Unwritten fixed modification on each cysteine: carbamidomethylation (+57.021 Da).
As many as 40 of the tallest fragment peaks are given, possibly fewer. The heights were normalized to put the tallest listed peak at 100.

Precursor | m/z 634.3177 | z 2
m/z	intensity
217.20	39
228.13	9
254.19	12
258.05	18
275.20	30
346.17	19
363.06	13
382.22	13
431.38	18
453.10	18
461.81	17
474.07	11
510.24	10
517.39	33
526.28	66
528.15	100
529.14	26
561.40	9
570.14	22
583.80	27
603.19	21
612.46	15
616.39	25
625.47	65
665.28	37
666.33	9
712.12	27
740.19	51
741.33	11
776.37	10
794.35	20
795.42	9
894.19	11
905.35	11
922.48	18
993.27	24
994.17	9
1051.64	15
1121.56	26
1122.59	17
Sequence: TDEQEHPGVKK (prob. 0.99)
Mods: none
Molecular formula: C53H86N16O20
Precursor error: +0.3 ppm
Intensity explained: 83%
Cleavages seen: 10 of 10
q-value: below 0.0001
Protein: Sulfate adenylyltransferase (sat, O34764)
Residues: 126-136
Organism: Bacillus subtilis
Precursor neutral mass: 1266.621 Da
Order not shown by the fragments: none
Fragment assignments:
217.20	39	b2
228.13	9	unassigned
254.19	12	unassigned
258.05	18	y2-17
275.20	30	y2
346.17	19	b3
363.06	13	unassigned
382.22	13	unassigned
431.38	18	y4
453.10	18	unassigned
461.81	17	y8^2+
474.07	11	b4
510.24	10	unassigned
517.39	33	y9-18^2+
526.28	66	y9^2+
528.15	100	y5
529.14	26	y5 isotope
561.40	9	b10^2+
570.14	22	unassigned
583.80	27	y10^2+
603.19	21	b5
612.46	15	unassigned
616.39	25	unassigned
625.47	65	precursor-18^2+
665.28	37	y6
666.33	9	y6 isotope
712.12	27	unassigned
740.19	51	b6
741.33	11	b6 isotope
776.37	10	y7-18
794.35	20	y7
795.42	9	y7 isotope
894.19	11	b8
905.35	11	y8-17
922.48	18	y8
993.27	24	b9
994.17	9	b9 isotope
1051.64	15	y9
1121.56	26	b10
1122.59	17	b10 isotope

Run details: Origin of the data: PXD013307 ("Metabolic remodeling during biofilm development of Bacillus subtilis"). The sample derives from Bacillus subtilis subsp. subtilis NCIB 3610 = ATCC 6051 = DSM 10. Experimental condition: strain: NCIB 3610; material: pellicle biofilm cells; time: 32 h. Protein digestion was performed with trypsin. Dissociation method: HCD. Fragment m/z values are accurate only to about 0.5.